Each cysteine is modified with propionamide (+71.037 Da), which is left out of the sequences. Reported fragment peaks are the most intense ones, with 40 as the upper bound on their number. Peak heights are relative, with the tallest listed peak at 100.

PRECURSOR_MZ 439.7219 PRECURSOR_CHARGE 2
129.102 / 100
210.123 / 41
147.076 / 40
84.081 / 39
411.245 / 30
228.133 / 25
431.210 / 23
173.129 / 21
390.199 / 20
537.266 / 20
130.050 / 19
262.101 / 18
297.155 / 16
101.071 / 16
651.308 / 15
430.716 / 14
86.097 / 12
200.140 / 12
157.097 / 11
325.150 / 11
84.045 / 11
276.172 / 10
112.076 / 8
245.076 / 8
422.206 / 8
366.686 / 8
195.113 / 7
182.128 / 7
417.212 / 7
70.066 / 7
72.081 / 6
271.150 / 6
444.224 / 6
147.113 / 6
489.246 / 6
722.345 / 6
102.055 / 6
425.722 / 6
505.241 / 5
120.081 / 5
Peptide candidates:
1) [+27.9949]-KANFKDQ [90%]
Theoretical neutral mass: 877.4294 Da
Precursor mass error: -0.2 ppm
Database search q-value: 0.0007
Assigned peaks: {"147.076": "y1", "262.101": "y2", "390.199": "y3", "537.266": "y4", "651.308": "y5", "722.345": "y6", "157.097": "b1", "228.133": "b2", "489.246": "b4", "366.686": "b6 2+", "130.050": "y1-NH3", "245.076": "y2-NH3", "210.123": "b2-H2O", "325.150": "b3-NH3", "129.102": "a1", "200.140": "a2", "430.716": "prec-H2O 2+", "431.210": "prec-NH3 2+", "276.172": "int FK", "505.241": "int NFKD", "84.045": "Q-NH3 immonium", "84.081": "K-NH3 immonium", "101.071": "Q immonium", "120.081": "F immonium"}

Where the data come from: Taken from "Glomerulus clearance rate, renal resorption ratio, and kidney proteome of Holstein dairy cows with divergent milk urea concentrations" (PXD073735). Sample origin: Bos taurus. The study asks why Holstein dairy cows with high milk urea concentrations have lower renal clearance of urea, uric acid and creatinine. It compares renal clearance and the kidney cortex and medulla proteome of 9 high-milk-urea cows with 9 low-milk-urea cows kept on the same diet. Cleavage enzyme: trypsin. Analysis was carried out on Q Exactive HF.